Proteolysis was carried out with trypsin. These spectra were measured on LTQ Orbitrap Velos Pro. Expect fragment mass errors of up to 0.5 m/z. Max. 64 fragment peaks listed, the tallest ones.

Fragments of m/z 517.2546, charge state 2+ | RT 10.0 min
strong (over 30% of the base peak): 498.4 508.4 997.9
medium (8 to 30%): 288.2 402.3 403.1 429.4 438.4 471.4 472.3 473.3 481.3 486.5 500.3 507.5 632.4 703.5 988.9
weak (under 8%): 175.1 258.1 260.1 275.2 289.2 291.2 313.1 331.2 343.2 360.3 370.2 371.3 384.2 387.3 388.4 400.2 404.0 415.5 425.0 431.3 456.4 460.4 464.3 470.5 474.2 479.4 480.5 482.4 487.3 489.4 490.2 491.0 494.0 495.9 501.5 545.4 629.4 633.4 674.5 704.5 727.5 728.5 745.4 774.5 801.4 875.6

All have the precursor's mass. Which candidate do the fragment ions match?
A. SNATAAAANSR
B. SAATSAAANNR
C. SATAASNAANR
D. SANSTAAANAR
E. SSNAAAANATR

Option: C; peptide: SATAASNAANR. b and y ions matched to peaks: 3 for A, 12 for B, 18 for C, 7 for D and 7 for E.

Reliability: very high, 99%
Peak labels: 260.1 = b3; 331.2 = b4; 360.3 = y3; 384.2 = b5-H2O; 402.3 = b5; 429.4 = y9-H2O 2+; 431.3 = y4; 438.4 = y9 2+; 471.4 = b6-H2O; 489.4 = b6; 508.4 = precursor-H2O 2+; 545.4 = y5; 632.4 = y6; 633.4 = y6 isotope; 674.5 = b8; 703.5 = y7; 704.5 = y7 isotope; 727.5 = b9-H2O; 728.5 = b9-NH3; 745.4 = b9; 774.5 = y8; 875.6 = y9